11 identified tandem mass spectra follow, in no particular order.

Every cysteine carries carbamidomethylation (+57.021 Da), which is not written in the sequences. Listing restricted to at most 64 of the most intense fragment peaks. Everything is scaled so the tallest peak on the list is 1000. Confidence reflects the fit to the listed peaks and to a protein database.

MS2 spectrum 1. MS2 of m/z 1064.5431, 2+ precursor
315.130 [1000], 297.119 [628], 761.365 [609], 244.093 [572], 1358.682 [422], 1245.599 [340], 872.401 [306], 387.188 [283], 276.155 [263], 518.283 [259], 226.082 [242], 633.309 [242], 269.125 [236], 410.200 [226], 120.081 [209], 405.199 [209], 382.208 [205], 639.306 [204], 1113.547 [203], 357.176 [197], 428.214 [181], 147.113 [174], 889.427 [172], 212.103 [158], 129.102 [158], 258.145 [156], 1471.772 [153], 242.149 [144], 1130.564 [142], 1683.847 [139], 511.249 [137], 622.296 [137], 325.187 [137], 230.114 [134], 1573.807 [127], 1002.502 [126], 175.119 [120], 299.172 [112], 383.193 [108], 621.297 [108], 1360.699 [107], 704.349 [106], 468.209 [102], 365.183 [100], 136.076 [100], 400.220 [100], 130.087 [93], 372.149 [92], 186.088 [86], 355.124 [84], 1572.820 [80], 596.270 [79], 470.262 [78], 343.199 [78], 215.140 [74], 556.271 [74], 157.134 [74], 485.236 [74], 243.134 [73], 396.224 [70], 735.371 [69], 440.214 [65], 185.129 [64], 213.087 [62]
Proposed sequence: ENAIQTILDQLQGADIEEK (99%)
Assignments:
y_1 +K 147.113
y_2 +E 276.155
y_3 +E 405.199
y_4 +I 518.283
y_5 +D 633.309
y_6 +A 704.349
y_7 +G 761.365
y_8 +Q 889.427
y_9 +L 1002.502
y_10 +Q 1130.564
y_11 +D 1245.599
y_12 +L 1358.682
y_13 +I 1471.772
y_14 +T 1572.820
b_2 +EN 244.093
b_3 +A 315.130
b_4 +I 428.214
b_5 +Q 556.271
y_1-18 129.102
y_1-17 130.087
y_2-18 258.145
y_3-18 387.188
y_8-17 872.401
y_10-17 1113.547
y_15-17 1683.847
b_2-18 226.082
b_3-18 297.119
b_4-18 410.200
b_6-18 639.306
a_4 400.220
internal-AI-28 157.134
internal-AI 185.129
internal-NA 186.088
internal-QT-18 212.103
internal-TI 215.140
internal-QT 230.114
internal-IQ 242.149
internal-IE 243.134
internal-NAI 299.172
internal-IQT-18 325.187
internal-IQT 343.199
internal-LDQ 357.176
internal-QGAD 372.149
internal-ILDQ 470.262
internal-DQLQ 485.236
y_14 13C 1573.807

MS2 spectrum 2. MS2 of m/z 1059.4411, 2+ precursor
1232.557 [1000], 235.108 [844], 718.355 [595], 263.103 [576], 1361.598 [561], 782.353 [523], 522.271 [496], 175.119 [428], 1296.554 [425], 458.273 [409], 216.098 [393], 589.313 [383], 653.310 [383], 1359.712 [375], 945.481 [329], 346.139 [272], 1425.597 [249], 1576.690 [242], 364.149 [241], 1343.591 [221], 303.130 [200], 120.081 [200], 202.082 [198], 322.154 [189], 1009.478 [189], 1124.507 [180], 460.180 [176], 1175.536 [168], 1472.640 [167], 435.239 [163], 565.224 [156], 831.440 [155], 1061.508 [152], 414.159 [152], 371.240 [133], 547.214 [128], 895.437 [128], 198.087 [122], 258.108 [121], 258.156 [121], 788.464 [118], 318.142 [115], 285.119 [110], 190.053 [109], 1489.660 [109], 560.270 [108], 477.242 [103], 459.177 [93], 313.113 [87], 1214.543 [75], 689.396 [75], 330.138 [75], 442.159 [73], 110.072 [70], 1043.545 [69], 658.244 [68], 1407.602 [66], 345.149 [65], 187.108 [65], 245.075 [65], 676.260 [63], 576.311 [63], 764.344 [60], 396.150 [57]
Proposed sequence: DFTNSQEGDDNIEMSLM[+15.9949]R (99%)
Assignments:
y_1 +R 175.119
y_2 +M[+15.9949] 322.154
y_3 +L 435.239
y_4 +S 522.271
y_5 +M 653.310
y_6 +E 782.353
y_7 +I 895.437
y_8 +N 1009.478
y_9 +D 1124.507
y_11 +GD 1296.554
y_12 +E 1425.597
b_2 +DF 263.103
b_3 +T 364.149
b_5 +NS 565.224
y_2-64 258.156
y_3-64 371.240
y_4-64 458.273
y_5-64 589.313
y_6-64 718.355
y_6-18 764.344
y_7-64 831.440
y_8-64 945.481
y_10-64 1175.536
y_11-64 1232.557
y_12-64 1361.598
y_13-64 1489.660
y_14-64 1576.690
b_3-18 346.139
b_4-18 460.180
b_5-18 547.214
b_6-17 676.260
a_2 235.108
internal-TN-18 198.087
internal-NS 202.082
internal-TN 216.098
internal-QE 258.108
internal-TNS-18 285.119
internal-TNS 303.130
internal-NSQ 330.138
internal-NSQE 459.177
F immonium 120.081

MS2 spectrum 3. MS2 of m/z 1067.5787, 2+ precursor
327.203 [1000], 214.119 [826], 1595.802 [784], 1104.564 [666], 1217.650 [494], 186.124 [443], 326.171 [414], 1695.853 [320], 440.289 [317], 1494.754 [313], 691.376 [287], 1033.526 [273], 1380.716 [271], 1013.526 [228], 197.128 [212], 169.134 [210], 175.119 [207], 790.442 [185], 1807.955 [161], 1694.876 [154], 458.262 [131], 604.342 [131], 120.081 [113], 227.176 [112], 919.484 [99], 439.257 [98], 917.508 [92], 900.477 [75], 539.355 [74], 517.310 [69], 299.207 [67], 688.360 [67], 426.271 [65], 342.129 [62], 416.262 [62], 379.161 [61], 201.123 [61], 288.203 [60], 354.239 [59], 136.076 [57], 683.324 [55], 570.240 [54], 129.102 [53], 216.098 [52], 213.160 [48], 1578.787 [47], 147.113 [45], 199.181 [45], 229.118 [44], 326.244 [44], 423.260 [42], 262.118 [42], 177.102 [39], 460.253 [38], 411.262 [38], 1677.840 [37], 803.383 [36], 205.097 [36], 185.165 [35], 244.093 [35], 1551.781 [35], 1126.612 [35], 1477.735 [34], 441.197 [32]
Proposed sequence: NVILVTNYIANEVSSTQIR (99%)
Assignments:
y_1 +R 175.119
y_2 +I 288.203
y_3 +Q 416.262
y_4 +T 517.310
y_5 +S 604.342
y_6 +S 691.376
y_7 +V 790.442
y_8 +E 919.484
y_9 +N 1033.526
y_10 +A 1104.564
y_11 +I 1217.650
y_12 +Y 1380.716
y_13 +N 1494.754
y_14 +T 1595.802
y_15 +V 1694.876
y_16 +L 1807.955
b_2 +NV 214.119
b_3 +I 327.203
b_4 +L 440.289
b_5 +V 539.355
b_8 +TNY 917.508
y_13-17 1477.735
y_14-17 1578.787
y_15-17 1677.840
b_4-17 423.260
b_8-17 900.477
a_2 186.124
a_3 299.207
internal-VI-28 185.165
internal-IL-28 199.181
internal-VT 201.123
internal-VI 213.160
internal-TN 216.098
internal-IL 227.176
internal-EV 229.118
internal-NE 244.093
internal-VIL 326.244
internal-TNY 379.161
Y immonium 136.076

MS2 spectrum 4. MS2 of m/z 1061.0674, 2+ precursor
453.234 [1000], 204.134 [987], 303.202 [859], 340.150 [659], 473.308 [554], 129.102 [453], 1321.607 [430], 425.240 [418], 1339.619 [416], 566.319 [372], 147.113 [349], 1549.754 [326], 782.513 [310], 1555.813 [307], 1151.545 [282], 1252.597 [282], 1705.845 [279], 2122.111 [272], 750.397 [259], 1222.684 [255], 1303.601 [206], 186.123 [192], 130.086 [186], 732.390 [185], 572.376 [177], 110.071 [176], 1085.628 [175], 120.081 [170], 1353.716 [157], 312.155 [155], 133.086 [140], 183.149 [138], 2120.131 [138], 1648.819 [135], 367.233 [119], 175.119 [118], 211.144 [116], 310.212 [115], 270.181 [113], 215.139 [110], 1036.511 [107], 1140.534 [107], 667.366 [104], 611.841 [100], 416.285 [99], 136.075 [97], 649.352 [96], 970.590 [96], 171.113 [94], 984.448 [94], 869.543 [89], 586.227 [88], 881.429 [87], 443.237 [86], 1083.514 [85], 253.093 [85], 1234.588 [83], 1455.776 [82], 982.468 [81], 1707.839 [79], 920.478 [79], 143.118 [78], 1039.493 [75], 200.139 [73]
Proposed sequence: [-17.0265]-QEVLLTTMHDTSPLVGIVGK (99%)
Assignments:
y_1 +K 147.113
y_2 +G 204.134
y_3 +V 303.202
y_4 +I 416.285
y_5 +G 473.308
y_6 +V 572.376
y_8 +PL 782.513
y_9 +S 869.543
y_10 +T 970.590
y_11 +D 1085.628
y_12 +H 1222.684
y_12^2 611.841
y_13 +M 1353.716
y_15 +TT 1555.813
b_3 +[-17.0265]-QEV 340.150
b_4 +L 453.234
b_5 +L 566.319
b_6 +T 667.366
b_9 +TMH 1036.511
b_10 +D 1151.545
b_11 +T 1252.597
b_12 +S 1339.619
b_14 +PL 1549.754
b_15 +V 1648.819
b_16 +G 1705.845
y_1-18 129.102
y_1-17 130.086
y_2-18 186.123
b_6-18 649.352
b_7-18 750.397
b_12-18 1321.607
a_3 312.155
a_4 425.240
internal-GI-28 143.118
internal-GI 171.113
internal-PL-28 183.149
internal-PL 211.144
internal-LT 215.139
internal-HD 253.093
internal-LVG 270.181
internal-PLV 310.212
internal-PLVG 367.233
H immonium 110.071

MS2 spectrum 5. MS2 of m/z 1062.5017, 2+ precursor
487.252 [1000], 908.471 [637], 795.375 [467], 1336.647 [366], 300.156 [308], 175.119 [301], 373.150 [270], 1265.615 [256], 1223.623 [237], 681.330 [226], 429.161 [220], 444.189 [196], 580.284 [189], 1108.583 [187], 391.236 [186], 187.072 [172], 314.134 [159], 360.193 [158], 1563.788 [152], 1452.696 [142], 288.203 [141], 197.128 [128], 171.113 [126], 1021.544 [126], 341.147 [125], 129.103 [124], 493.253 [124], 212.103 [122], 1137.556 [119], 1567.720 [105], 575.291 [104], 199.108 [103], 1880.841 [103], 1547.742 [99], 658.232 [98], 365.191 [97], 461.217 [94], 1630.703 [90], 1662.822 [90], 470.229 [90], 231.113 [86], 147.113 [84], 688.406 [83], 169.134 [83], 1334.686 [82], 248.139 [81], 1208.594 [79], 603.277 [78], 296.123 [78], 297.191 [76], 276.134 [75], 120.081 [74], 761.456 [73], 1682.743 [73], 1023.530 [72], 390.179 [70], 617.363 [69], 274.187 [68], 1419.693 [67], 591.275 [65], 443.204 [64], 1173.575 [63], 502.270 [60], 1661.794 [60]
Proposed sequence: DALVNGAM[+15.9949]AGANDGYASLEIR (99%)
Assignments:
y_1 +R 175.119
y_2 +I 288.203
y_5 +SLE 617.363
y_6 +A 688.406
y_10 1137.556
y_11 +A 1208.594
y_12 +G 1265.615
y_13 +A 1336.647
b_2 +DA 187.072
b_3 +L 300.156
y_14-64 1419.693
y_16-64 1547.742
y_17-64 1661.794
y_17-64 13C 1662.822

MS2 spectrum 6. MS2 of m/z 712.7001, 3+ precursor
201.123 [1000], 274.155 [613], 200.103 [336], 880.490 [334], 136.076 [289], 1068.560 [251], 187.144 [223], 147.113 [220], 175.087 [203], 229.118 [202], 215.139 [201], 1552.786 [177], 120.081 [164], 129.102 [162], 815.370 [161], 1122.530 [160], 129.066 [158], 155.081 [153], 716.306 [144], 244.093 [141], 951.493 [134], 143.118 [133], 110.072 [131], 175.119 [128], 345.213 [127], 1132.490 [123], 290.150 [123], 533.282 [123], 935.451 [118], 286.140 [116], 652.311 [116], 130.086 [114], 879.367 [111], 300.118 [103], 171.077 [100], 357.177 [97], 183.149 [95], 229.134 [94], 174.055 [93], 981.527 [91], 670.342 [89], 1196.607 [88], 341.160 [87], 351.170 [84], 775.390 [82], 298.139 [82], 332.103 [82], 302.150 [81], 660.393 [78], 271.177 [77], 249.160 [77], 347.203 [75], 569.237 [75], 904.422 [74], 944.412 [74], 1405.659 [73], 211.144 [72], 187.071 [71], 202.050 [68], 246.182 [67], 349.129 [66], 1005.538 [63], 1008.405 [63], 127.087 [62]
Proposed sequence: GAAVDAVGGELQSTPLHWATR (99%)
Assignments:
y_1 +R 175.119
y_3 +AT 347.203
y_4 +W 533.282
y_5 +H 670.342
y_8 +TPL 981.527
y_10 +QS 1196.607
y_14 1552.786
b_2 +GA 129.066
b_3 +A 200.103
precursor^2 1068.560
internal-GGE 244.093
internal-AVD 286.140
internal-AAVD 357.177
H immonium 110.072

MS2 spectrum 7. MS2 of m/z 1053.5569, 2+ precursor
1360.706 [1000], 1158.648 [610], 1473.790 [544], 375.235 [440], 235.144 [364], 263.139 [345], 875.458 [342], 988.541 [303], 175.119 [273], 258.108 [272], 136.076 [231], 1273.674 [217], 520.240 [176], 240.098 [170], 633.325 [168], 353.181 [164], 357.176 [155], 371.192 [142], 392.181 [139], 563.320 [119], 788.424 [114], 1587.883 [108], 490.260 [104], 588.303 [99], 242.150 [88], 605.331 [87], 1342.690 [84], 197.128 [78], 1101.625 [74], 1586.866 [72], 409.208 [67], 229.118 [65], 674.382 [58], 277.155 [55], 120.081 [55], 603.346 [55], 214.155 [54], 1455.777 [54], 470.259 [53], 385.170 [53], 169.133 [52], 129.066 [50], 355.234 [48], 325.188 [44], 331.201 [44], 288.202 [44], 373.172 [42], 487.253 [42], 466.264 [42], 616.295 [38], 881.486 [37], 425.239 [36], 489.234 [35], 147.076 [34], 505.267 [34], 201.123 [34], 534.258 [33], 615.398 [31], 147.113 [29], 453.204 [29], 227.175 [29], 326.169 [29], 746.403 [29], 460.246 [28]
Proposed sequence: YVEQLISDGLLSNALDSLR (99%)
Assignments:
y_1 +R 175.119
y_2 +L 288.202
y_3 +S 375.235
y_4 +D 490.260
y_5 +L 603.346
y_6 +A 674.382
y_7 +N 788.424
y_8 +S 875.458
y_9 +L 988.541
y_10 +L 1101.625
y_11 +G 1158.648
y_12 +D 1273.674
y_13 +S 1360.706
y_14 +I 1473.790
y_15 +L 1586.866
b_2 +YV 263.139
b_3 +E 392.181
b_4 +Q 520.240
b_5 +L 633.325
b_6 +I 746.403
y_13-18 1342.690
y_14-18 1455.777
b_5-17 616.295
a_2 235.144
a_5 605.331
internal-IS 201.123
internal-QL-28 214.155
internal-LI 227.175
internal-VE 229.118
internal-EQ-18 240.098
internal-QL 242.150
internal-EQ 258.108
internal-EQL-18 353.181
internal-QLI 355.234
internal-VEQ 357.176
internal-EQL 371.192
internal-ISDG 373.172
internal-VEQL 470.259
Y immonium 136.076
y_15 13C 1587.883

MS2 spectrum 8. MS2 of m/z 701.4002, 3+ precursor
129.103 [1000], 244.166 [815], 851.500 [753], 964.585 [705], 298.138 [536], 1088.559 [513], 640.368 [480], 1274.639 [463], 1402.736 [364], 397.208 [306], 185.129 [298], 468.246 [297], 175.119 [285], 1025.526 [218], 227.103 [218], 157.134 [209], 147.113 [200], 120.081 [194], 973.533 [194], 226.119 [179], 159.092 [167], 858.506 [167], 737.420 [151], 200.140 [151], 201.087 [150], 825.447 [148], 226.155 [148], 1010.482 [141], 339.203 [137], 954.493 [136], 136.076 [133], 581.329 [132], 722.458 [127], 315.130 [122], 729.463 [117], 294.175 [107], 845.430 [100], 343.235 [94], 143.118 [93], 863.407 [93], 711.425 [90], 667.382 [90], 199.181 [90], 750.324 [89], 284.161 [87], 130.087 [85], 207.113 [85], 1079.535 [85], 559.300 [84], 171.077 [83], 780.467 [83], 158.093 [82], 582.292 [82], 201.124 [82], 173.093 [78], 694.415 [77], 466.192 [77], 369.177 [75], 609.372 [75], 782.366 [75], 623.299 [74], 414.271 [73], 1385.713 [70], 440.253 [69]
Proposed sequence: LAAKPQLELIAENAPEAVPK (99%)
Assignments:
y_1 +K 147.113
y_2 +P 244.166
y_3 +V 343.235
y_4 +A 414.271
y_6 +PE 640.368
y_8 +NA 825.447
y_9 +E 954.493
y_10 +A 1025.526
b_2 +LA 185.129
b_6 609.372
b_7 +L 722.458
b_8 +E 851.500
b_9 +L 964.585
y_1-18 129.103
y_1-17 130.087
y_2-18 226.155
a_2 157.134
internal-APE 298.138
internal-AEN 315.130
internal-PQL 339.203
internal-APEA 369.177
internal-PEAV 397.208
internal-PQLE 468.246
internal-PQLEL 581.329
internal-PQLELI 694.415

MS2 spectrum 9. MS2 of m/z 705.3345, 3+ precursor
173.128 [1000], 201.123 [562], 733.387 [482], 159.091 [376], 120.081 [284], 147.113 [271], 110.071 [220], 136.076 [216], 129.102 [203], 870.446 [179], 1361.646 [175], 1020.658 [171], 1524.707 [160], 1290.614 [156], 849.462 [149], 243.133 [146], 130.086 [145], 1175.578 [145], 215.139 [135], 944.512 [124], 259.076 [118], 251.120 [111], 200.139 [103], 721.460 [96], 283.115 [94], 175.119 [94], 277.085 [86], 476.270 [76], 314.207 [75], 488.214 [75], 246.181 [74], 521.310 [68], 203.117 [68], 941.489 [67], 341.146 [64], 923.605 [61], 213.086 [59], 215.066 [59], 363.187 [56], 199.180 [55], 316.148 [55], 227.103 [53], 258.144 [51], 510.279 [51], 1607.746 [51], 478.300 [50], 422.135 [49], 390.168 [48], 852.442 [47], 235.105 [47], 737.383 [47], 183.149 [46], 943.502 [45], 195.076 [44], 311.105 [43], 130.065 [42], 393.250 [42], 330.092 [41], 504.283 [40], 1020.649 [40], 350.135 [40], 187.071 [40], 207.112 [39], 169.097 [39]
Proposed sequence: SLLEM[+15.9949]YADSFAHPDQFVK (99%)
Assignments:
y_1 +K 147.113
y_2 +V 246.181
y_3 +F 393.250
y_4 +Q 521.310
y_6 +PD 733.387
y_7 +H 870.446
y_8 +A 941.489
y_10 +SF 1175.578
y_11 +D 1290.614
y_12 +A 1361.646
y_13 +Y 1524.707
b_2 +SL 201.123
b_3 +L 314.207
y_1-18 129.102
y_1-17 130.086
y_4-17 504.283
y_7-18 852.442
y_14-64 1607.746
a_2 173.128
internal-AD 187.071
internal-YA-28 207.112
internal-PD 213.086
internal-LE-28 215.139
internal-YA 235.105
internal-LE 243.133
internal-EM[+15.9949]-18 259.076
internal-EM[+15.9949] 277.085
internal-M[+15.9949]Y-28 283.115
internal-M[+15.9949]Y 311.105
internal-PDQ 341.146
internal-YAD 350.135
internal-LEM[+15.9949] 390.168
internal-PDQF 488.214
H immonium 110.071
F immonium 120.081
Y immonium 136.076

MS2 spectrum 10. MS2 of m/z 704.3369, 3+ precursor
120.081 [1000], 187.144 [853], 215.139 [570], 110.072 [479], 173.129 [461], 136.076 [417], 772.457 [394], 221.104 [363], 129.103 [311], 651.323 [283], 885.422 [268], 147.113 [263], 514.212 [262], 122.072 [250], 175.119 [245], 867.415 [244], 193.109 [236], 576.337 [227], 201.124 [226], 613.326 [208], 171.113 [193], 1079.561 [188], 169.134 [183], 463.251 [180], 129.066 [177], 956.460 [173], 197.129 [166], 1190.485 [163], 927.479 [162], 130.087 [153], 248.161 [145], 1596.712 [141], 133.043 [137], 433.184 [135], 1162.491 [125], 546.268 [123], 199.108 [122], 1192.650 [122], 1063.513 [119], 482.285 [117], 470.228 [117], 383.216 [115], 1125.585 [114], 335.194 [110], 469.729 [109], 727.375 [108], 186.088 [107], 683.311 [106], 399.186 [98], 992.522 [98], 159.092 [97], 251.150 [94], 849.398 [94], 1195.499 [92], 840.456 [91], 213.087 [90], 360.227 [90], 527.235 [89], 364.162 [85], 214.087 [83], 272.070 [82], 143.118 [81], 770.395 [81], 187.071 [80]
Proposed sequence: TPTEAAWNDPTSNLMVAHR (90%)
Assignments:
y_1 +R 175.119
y_3 +AH 383.216
y_4 +V 482.285
y_5 +M 613.326
y_7 +NL 840.456
y_8 +S 927.479
y_10 +PT 1125.585
b_2 +TP 199.108
a_2 171.113
H immonium 110.072
W immonium 159.092

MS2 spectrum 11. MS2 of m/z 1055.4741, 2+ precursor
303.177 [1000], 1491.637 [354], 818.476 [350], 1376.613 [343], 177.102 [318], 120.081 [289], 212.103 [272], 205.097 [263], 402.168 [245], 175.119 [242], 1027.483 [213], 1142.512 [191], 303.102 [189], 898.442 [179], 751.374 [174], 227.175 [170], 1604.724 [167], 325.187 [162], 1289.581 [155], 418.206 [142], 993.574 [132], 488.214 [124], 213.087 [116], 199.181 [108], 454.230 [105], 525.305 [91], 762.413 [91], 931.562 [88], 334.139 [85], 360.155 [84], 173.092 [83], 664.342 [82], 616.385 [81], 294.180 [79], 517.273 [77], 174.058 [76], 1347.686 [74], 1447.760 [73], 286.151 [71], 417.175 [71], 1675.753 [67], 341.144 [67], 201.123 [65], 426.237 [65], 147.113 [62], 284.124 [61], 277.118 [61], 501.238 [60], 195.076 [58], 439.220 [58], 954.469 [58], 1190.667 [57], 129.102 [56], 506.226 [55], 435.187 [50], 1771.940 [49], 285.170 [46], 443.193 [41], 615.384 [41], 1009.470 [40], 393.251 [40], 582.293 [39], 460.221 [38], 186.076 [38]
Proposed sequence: GFETALDSFDEFSFVDQR (99%)
Assignments:
y_1 +R 175.119
y_2 +Q 303.177
y_3 +D 418.206
y_4 +V 517.273
y_5 +F 664.342
y_6 +S 751.374
y_7 +F 898.442
y_8 +E 1027.483
y_9 +D 1142.512
y_10 +F 1289.581
y_11 +S 1376.613
y_12 +D 1491.637
y_13 +L 1604.724
y_14 +A 1675.753
b_2 +GF 205.097
b_3 +E 334.139
b_4 +T 435.187
b_5 +A 506.226
y_2-18 285.170
y_2-17 286.151
y_8-18 1009.470
b_4-18 417.175
b_5-18 488.214
a_2 177.102
internal-TA 173.092
internal-FE 277.118
F immonium 120.081

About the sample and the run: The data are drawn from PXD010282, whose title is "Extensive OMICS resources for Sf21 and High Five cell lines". The study covers Spodoptera frugiperda and Trichoplusia ni. The peptides come from proteins digested with trypsin. The software merged each recognised isotope cluster into one peak at charge 1.